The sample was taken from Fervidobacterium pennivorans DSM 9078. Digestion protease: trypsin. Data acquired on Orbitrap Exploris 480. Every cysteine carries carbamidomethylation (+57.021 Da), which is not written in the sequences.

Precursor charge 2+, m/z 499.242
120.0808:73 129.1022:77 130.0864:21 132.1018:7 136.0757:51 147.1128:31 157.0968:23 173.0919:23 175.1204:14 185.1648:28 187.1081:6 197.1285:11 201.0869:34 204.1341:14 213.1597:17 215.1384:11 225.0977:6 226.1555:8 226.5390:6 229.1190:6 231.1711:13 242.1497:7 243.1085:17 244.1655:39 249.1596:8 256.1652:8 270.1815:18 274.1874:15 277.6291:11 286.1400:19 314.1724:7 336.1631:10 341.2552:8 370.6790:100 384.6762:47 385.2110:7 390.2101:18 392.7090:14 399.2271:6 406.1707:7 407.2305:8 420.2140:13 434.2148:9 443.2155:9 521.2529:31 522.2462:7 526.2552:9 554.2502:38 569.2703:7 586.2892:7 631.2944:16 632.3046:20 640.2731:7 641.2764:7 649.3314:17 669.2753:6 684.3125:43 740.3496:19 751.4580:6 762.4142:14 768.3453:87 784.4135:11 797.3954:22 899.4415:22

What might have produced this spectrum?
* AEIYMGTGR (confidence 0.98)

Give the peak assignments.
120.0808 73 none
129.1022 77 none
130.0864 21 none
132.1018 7 none
136.0757 51 imm Y
147.1128 31 none
157.0968 23 none
173.0919 23 a2
175.1204 14 y1
185.1648 28 none
187.1081 6 none
197.1285 11 none
201.0869 34 b2
204.1341 14 none
213.1597 17 none
215.1384 11 none
225.0977 6 none
226.1555 8 none
226.5390 6 none
229.1190 6 none
231.1711 13 none
242.1497 7 none
243.1085 17 none
244.1655 39 none
249.1596 8 none
256.1652 8 none
270.1815 18 none
274.1874 15 none
277.6291 11 none
286.1400 19 none
314.1724 7 b3
336.1631 10 none
341.2552 8 none
370.6790 100 none
384.6762 47 none
385.2110 7 none
390.2101 18 y4
392.7090 14 none
399.2271 6 none
406.1707 7 none
407.2305 8 none
420.2140 13 none
434.2148 9 none
443.2155 9 none
521.2529 31 y5
522.2462 7 none
526.2552 9 none
554.2502 38 none
569.2703 7 none
586.2892 7 none
631.2944 16 none
632.3046 20 none
640.2731 7 none
641.2764 7 none
649.3314 17 none
669.2753 6 none
684.3125 43 y6
740.3496 19 none
751.4580 6 none
762.4142 14 none
768.3453 87 none
784.4135 11 none
797.3954 22 y7
899.4415 22 none

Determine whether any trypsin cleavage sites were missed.
Zero missed sites.